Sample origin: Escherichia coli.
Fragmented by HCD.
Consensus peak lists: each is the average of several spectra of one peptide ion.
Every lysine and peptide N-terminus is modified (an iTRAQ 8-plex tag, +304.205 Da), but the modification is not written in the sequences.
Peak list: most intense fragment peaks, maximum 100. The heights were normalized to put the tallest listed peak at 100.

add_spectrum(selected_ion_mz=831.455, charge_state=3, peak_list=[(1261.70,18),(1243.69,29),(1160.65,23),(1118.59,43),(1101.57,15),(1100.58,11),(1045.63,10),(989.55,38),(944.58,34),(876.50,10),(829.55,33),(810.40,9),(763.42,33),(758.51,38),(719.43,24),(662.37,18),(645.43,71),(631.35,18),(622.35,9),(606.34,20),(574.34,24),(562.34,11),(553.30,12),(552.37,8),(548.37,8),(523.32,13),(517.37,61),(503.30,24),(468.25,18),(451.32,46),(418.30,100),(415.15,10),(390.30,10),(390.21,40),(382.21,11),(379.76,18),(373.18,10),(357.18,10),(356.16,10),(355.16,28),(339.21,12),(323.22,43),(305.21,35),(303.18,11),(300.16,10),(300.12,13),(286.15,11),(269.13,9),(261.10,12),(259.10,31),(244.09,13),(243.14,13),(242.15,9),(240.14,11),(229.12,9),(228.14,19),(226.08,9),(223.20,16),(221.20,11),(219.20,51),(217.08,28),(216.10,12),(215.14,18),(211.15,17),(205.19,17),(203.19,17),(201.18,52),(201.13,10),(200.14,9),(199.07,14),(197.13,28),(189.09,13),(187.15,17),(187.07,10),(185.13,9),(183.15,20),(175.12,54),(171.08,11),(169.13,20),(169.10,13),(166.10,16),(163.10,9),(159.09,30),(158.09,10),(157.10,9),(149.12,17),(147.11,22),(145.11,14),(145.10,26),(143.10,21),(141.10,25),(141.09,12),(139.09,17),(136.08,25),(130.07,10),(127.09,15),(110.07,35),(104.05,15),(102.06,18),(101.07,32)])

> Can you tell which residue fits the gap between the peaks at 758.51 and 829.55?
The gap equals 71.04 and corresponds to alanine (A), which has a residue mass of 71.04.

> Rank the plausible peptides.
{"IVQLADTDTIENLTSALSQR": "99%"}

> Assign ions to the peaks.
175.12 = y1 +R; 303.18 = y2 +Q; 390.21 = y3 +S; 503.30 = y4 +L; 574.34 = y5 +A; 989.55 = y9; 1118.59 = y10 +E; 418.30 = b1 +I; 517.37 = b2 +V; 645.43 = b3 +Q; 758.51 = b4 +L; 829.55 = b5 +A; 944.58 = b6 +D; 1045.63 = b7 +T; 1160.65 = b8 +D; 1261.70 = b9 +T; 158.09 = y1-NH3; 286.15 = y2-NH3; 373.18 = y3-NH3; 1100.58 = y10-H2O; 1101.57 = y10-NH3; 1243.69 = b9-H2O; 300.16 = internal LAD; 357.18 = internal IEN; 101.07 = Imm-Q; 102.06 = Imm-E; 305.21 = whole tag

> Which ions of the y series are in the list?
y1, y2, y3, y4, y5, y9 and y10.

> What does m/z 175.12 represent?
The signal at m/z 175.12 is annotated y1: the last residue (R), charge 1+.